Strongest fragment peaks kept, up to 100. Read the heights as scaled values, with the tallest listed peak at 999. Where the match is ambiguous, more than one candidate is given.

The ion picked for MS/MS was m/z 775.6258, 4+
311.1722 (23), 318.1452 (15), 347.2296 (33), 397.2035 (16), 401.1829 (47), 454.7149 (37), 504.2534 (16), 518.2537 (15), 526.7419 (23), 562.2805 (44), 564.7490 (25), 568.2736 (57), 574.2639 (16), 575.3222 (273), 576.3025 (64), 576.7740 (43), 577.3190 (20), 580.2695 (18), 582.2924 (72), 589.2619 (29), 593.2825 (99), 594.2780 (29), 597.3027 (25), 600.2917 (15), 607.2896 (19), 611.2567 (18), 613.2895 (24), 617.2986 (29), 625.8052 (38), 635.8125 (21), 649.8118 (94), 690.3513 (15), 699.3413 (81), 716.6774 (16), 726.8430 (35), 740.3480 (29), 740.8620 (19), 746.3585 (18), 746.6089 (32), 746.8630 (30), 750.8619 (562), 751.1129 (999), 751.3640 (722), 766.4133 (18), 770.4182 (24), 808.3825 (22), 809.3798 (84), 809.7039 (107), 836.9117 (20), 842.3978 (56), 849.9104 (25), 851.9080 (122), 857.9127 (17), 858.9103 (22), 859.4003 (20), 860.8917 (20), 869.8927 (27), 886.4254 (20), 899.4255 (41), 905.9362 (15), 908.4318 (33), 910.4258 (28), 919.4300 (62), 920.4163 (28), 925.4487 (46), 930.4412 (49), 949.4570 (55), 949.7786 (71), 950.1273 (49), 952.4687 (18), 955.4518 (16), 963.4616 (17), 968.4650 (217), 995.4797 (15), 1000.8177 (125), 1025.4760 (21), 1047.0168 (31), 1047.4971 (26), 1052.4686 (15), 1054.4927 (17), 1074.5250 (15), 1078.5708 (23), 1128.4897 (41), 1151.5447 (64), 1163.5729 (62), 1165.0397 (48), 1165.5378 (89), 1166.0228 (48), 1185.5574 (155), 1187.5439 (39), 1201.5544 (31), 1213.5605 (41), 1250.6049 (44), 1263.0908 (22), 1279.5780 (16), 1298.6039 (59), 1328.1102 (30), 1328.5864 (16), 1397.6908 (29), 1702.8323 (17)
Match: no reliable match
Neutral mass: 3098.474 Da

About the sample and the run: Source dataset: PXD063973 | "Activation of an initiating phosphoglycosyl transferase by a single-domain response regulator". The specimen is from Myxococcus xanthus DK 1622. Sample details: strain: DK1622 background; material: cells. Proteins were cut into peptides with trypsin. Acquisition details: instrument Orbitrap Exploris 480, fragmentation HCD.